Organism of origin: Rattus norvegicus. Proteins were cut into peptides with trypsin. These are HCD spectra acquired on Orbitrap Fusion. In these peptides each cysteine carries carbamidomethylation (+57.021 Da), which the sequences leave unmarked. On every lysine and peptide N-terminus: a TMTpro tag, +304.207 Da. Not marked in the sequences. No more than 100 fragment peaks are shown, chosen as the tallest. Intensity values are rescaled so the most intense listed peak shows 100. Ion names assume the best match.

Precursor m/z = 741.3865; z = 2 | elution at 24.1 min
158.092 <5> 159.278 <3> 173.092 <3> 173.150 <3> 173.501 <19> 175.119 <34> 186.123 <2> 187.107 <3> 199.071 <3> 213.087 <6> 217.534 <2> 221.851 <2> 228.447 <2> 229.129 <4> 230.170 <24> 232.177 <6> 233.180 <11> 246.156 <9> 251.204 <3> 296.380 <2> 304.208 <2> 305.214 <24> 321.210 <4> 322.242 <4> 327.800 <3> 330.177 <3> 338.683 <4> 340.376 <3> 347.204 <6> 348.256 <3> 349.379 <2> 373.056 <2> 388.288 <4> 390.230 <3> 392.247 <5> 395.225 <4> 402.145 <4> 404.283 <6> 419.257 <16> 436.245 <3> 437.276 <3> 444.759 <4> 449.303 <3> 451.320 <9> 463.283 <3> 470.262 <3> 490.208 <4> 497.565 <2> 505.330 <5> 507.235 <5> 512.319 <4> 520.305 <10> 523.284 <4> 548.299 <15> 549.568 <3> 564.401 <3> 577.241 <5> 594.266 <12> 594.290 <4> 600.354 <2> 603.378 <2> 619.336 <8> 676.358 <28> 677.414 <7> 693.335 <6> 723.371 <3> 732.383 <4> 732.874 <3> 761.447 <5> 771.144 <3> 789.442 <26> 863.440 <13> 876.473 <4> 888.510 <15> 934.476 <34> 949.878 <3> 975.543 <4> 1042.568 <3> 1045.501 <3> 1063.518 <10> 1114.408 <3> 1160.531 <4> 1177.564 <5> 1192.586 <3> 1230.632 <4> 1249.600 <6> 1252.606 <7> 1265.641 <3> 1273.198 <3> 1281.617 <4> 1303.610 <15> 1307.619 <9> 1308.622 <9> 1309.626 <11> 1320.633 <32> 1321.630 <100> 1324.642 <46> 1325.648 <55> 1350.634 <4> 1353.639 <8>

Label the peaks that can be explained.
mz,ion
175.119,y1
246.156,y2
347.204,y3
507.235,y4
594.266,y5
693.335,y6
863.440,y8
934.476,y9
1063.518,y10
419.257,b1
548.299,b2
619.336,b3
676.358,b4
789.442,b5
888.510,b6
975.543,b7
158.092,y1-NH3
229.129,y2-NH3
330.177,y3-NH3
490.208,y4-NH3
577.241,y5-NH3
1045.501,y10-H2O
520.305,a2
761.447,a5
732.383,parent-H2O²⁺
732.874,parent-NH3²⁺
305.214,intact tag

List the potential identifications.
NEAGIVSCTAR (99%)